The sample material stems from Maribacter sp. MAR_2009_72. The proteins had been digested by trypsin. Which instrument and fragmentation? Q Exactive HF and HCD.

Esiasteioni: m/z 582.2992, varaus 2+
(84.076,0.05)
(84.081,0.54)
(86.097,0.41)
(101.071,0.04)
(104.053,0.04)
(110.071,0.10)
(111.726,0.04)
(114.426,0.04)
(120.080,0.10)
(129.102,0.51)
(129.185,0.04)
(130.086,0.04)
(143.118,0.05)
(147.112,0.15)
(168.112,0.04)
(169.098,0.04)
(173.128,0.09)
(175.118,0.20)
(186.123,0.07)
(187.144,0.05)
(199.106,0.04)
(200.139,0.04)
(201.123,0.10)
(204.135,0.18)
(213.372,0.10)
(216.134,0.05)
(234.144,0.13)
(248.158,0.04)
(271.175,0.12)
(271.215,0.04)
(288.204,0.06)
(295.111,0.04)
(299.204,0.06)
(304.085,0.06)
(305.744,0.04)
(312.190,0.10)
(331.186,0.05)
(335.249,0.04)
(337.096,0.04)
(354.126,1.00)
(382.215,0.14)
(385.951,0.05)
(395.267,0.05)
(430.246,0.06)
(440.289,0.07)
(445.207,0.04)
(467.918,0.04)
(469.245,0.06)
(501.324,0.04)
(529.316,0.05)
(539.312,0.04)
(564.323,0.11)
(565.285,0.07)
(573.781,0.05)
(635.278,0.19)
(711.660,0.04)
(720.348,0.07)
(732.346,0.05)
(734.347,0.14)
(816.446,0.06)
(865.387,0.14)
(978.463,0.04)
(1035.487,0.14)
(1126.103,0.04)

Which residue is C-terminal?
Lysine, symbol K.

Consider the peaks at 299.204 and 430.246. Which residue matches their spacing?
Here the gap is 131.042, a match for methionine (M) with its residue mass of 131.040.

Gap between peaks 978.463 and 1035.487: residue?
Gap of 57.024 observed, consistent with residue mass 57.021 for glycine (G).

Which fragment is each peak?
147.112 y1 +K
204.135 y2 +G
635.278 y6
734.347 y7 +V
865.387 y8 +M
978.463 y9 +I
1035.487 y10 +G
186.123 b2 +KG
299.204 b3 +I
430.246 b4 +M
529.316 b5 +V
129.102 y1-H2O
130.086 y1-NH3
168.112 b2-H2O
169.098 b2-NH3
271.215 a3
573.781 prec-NH3^2
84.081 imm K-NH3
86.097 imm L/I
104.053 imm M

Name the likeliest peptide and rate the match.
1. KGIMVMGNEGK (near certain)

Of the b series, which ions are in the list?
b2, b3, b4 and b5.

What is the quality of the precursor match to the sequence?
Referenced to the computed m/z of 582.2992, the error is 0.0 ppm.

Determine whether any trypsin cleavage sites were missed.
It contains 1, located after K1.

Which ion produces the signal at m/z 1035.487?
The annotation at m/z 1035.487 is y10, which stands for the last 10 residues (GIMVMGNEGK), charge 1+.